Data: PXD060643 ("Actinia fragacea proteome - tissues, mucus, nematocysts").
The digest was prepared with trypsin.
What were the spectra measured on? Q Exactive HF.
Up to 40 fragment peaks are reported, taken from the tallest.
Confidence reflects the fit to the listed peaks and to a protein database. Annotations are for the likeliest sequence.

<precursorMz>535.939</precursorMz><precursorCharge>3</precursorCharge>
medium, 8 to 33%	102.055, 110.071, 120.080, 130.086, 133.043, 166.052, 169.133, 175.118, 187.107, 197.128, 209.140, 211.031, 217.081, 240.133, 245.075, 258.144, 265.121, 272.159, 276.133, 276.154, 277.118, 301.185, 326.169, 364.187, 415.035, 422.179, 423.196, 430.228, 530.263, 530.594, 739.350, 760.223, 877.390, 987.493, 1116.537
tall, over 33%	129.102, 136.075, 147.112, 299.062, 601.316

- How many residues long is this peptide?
  It has 13 residues.

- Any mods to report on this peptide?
  No, none to report.

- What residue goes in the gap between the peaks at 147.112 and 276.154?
  gap=129.042; residue=glutamate (E); residue mass=129.043

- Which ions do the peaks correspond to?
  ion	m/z
y1+	147.112
y2+	276.154
y5+	601.316
y8+	987.493
y9+	1116.537
y12++	739.350
b7+	877.390
y1-H2O+	129.102
y1-NH3+	130.086
y2-H2O+	258.144
b3-NH3+	326.169
precursor-NH3+++	530.263
Imm-E	102.055
Imm-F	120.080
precursor-NH3+++ isotope	530.594

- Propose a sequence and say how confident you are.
  KDVFEEEKPVEEK
Est. probability: 99%

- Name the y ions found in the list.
  y1, y2, y5, y8, y9 and y12.

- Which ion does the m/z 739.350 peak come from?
  Ion y12++ is the peak at m/z 739.350: the last 12 residues (DVFEEEKPVEEK), charge 2+.